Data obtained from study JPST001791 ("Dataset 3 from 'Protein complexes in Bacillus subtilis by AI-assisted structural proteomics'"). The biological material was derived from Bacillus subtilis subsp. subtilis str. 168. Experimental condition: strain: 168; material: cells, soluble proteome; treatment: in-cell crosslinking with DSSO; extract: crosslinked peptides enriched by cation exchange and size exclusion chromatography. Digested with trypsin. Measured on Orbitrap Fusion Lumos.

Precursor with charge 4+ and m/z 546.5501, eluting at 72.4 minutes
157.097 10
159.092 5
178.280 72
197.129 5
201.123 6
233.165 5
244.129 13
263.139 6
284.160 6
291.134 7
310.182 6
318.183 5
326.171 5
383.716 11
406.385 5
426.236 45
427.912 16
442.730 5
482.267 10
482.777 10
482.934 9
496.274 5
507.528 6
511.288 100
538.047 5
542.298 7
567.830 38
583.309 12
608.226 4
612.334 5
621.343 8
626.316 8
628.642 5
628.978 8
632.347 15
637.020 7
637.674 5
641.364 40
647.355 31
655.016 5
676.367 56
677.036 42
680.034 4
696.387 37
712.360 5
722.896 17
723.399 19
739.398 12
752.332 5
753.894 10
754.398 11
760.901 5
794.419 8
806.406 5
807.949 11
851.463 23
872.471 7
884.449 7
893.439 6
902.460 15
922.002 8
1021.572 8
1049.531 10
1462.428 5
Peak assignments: y6 (851.463), y6(2+) (426.236), y7(2+) (482.777), y8 (1021.572), y8(2+) (511.288), y9(2+) (567.830), y10(2+) (641.364), y10(3+) (427.912), y11(2+) (722.896), y11(3+) (482.267), y13(2+) (807.949), y14(2+) (872.471), y15(2+) (922.002), y16(3+) (647.355), y17(3+) (676.367), y17(4+) (507.528), b2 (157.097), b3 (244.129), b7 (626.316), b8 (739.398), b9 (902.460), b10 (1049.531), b9-18 (884.449), prec-17(4+) (542.298), internal PV (197.129), internal VSP (284.160), internal FIG (318.183), internal PVE (326.171), internal PVEGL (496.274), imm W (159.092), y11(2+) 13C (723.399)
Assignment: GVSPVEGLYFIGLPWQHKR [very strong, 99%]
Precursor mass error: +1.2 ppm
Backbone bonds with an ion: 12 of 18
From protein: Uncharacterized oxidoreductase CzcO (czcO, O07085)
Protein positions: 305-323